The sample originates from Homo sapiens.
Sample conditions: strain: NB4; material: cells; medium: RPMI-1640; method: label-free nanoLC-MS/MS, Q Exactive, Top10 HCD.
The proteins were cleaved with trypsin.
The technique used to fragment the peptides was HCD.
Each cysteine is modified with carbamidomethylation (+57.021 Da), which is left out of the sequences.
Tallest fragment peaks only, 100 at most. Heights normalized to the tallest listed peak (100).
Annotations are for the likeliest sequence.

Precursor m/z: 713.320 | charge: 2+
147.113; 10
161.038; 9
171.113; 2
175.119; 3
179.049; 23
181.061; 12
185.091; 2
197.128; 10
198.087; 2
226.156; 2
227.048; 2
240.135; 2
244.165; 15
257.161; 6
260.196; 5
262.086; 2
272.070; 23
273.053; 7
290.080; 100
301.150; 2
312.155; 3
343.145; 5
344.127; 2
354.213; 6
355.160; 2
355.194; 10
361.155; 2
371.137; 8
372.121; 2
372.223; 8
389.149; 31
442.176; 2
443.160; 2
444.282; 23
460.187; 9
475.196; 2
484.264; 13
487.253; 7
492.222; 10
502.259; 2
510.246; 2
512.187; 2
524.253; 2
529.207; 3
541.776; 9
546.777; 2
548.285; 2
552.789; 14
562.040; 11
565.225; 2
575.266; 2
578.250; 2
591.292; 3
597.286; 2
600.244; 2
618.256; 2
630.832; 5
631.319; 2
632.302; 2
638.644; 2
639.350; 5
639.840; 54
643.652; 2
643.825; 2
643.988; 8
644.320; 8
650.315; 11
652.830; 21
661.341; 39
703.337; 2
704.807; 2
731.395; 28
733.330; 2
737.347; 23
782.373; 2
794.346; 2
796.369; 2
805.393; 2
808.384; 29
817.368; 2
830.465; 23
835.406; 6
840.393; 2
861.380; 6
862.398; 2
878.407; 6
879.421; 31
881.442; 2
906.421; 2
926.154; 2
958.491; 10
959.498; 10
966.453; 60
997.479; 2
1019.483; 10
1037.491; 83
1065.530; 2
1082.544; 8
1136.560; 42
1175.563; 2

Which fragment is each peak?
y1 +K = 147.113 | y2 +P = 244.165 | y3 +Q = 372.223 | y4 +D = 487.253 | y5 +Y = 650.315 | y6 +S = 737.347 | y7 +A = 808.384 | y8 +A = 879.421 | y9 +S = 966.453 | y10 +A = 1037.491 | y11 +V = 1136.560 | b2 +CQ[+0.9840] = 290.080 | b3 +V = 389.149 | b4 +A = 460.187 | b6 +SA = 618.256 | y2-18 = 226.156 | y3-18 = 354.213 | y3-17 = 355.194 | y5-18 = 632.302 | y8-17 = 862.398 | y10-18 = 1019.483 | y10-18^2 = 510.246 | b2-18 = 272.070 | b2-17 = 273.053 | b3-18 = 371.137 | b3-17 = 372.121 | b4-18 = 442.176 | b4-17 = 443.160 | b5-18 = 529.207 | b6-18 = 600.244 | a2 = 262.086 | a3 = 361.155 | p-17^2 = 704.807 | int(VA) = 171.113 | int(ASAA) = 301.150

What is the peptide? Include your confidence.
CQ[+0.9840]VASAASYDQPK
Probability: 99%

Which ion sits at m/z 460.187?
The ion at m/z 460.187 is b4, corresponding to the first 4 residues (CQVA), charge 1+.